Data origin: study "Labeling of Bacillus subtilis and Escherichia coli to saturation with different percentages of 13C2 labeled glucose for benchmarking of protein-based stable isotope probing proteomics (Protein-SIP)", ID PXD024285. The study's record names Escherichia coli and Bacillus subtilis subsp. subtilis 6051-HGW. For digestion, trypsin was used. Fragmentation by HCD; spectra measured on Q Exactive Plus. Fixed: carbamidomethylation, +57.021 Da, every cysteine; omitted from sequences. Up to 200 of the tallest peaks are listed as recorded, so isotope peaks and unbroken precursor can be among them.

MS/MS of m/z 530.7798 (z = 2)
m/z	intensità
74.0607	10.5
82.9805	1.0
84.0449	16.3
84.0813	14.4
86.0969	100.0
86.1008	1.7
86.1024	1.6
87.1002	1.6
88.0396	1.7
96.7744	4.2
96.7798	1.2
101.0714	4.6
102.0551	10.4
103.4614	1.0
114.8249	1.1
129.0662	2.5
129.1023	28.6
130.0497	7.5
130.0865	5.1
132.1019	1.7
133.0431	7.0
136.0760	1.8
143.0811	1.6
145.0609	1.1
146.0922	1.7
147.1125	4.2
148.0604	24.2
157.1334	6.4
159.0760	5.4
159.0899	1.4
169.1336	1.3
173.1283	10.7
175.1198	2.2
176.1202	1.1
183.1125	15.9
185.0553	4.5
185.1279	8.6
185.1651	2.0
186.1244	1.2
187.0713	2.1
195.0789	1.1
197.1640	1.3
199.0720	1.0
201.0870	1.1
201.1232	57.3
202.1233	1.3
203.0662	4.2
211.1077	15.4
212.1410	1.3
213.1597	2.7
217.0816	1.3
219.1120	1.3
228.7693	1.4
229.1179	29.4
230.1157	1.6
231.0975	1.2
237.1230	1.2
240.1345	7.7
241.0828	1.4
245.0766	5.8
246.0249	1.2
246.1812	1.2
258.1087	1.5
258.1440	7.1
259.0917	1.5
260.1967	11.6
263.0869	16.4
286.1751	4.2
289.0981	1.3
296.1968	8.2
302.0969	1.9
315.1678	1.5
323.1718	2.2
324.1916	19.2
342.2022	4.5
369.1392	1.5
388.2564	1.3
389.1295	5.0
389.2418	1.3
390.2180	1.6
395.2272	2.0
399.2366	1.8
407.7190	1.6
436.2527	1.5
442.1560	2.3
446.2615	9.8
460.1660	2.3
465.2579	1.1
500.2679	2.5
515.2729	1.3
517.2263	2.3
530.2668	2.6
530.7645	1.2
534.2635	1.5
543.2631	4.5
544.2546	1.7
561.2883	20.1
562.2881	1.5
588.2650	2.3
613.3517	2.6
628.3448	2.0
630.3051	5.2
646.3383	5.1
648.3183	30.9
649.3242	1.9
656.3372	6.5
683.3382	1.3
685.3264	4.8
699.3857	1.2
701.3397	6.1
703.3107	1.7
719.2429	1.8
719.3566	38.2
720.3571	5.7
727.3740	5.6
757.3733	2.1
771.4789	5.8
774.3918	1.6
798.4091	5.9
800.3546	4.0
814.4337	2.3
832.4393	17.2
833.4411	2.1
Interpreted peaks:
* 86.0969 = imm L/I
* 201.1232 = a2
* 719.3566 = y7
* 648.3183 = y6
* 229.1179 = b2
* 561.2883 = y5
* 324.1916 = b3-H2O
* 832.4393 = y8
* 84.0449 = imm E-H2O
* 211.1077 = b2-H2O
* 84.0813 = imm K-NH3
* 260.1967 = y2
* 102.0551 = a1
* 446.2615 = y4
* 185.1279 = internal-IA
* 240.1345 = internal-EK-H2O
* 258.1440 = internal-EK
* 157.1334 = internal-IA-CO
* 701.3397 = y7-H2O
* 720.3571 = y7+i
* 159.0760 = internal-AS
* 630.3051 = y6-H2O
* 389.1295 = internal-SN[+0.9840]GE
* 185.0553 = internal-SN[+0.9840]-H2O
* 342.2022 = b3
* 203.0662 = internal-SN[+0.9840]
* 213.1597 = internal-VI
* 500.2679 = b5
* 814.4337 = y8-H2O
* 833.4411 = y8+i
* 187.0713 = internal-GE
* 185.1651 = internal-VI-CO
* 395.2272 = b4-H2O
* 302.0969 = internal-N[+0.9840]GE
* 649.3242 = y6+i
* 132.1019 = y1
* 87.1002 = imm L/I+i
* 407.7190 = y8-H2O(2+)
* 562.2881 = y5+i
* 315.1678 = internal-GEK
* 389.2418 = y3
Putative peptide: EVIASN[+0.9840]GEKL
Estimated confidence: very strong, 99%
PTMs: deamidation on N6; Formula: C45H77N11O18; Precursor error: +0.2 ppm; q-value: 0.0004; From protein: 6-phospho-beta-glucosidase BglA (bglA, Q46829); Species: Escherichia coli; Order not shown by the fragments: E1-V2